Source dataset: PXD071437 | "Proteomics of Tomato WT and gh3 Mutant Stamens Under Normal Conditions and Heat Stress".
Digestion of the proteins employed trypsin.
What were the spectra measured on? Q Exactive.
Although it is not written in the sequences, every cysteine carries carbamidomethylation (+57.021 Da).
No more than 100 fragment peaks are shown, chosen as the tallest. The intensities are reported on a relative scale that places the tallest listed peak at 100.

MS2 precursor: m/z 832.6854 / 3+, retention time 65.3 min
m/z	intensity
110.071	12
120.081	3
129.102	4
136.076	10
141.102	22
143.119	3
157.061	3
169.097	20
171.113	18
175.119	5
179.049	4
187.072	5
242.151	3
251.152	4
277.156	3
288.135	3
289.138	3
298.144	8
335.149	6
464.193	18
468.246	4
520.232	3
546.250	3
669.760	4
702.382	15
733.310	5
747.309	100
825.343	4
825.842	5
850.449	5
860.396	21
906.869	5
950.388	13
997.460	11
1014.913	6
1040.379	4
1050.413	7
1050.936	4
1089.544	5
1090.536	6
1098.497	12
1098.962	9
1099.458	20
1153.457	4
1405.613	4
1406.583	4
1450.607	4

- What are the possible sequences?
  - LGEPAESYEDFCTHLPADECR, 99%

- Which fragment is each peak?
  747.309 = y6, 141.102 = internal PA-CO, 860.396 = y7, 169.097 = internal PA, 1099.458 = y18 2+ 13C, 171.113 = b2, 464.193 = y3, 950.388 = y15 2+, 1098.497 = y9, 110.071 = Imm-H, 997.460 = y8, 136.076 = Imm-Y, 1098.962 = y18 2+, 1050.413 = y17 2+, 1014.913 = y16 2+, 335.149 = y2, 906.869 = y14 2+, 187.072 = internal GE, 825.842 = y13 2+ 13C, 175.119 = y1, 468.246 = b5, 251.152 = internal HL, 1405.613 = y11, 825.343 = y13 2+, 143.119 = a2, 120.081 = Imm-F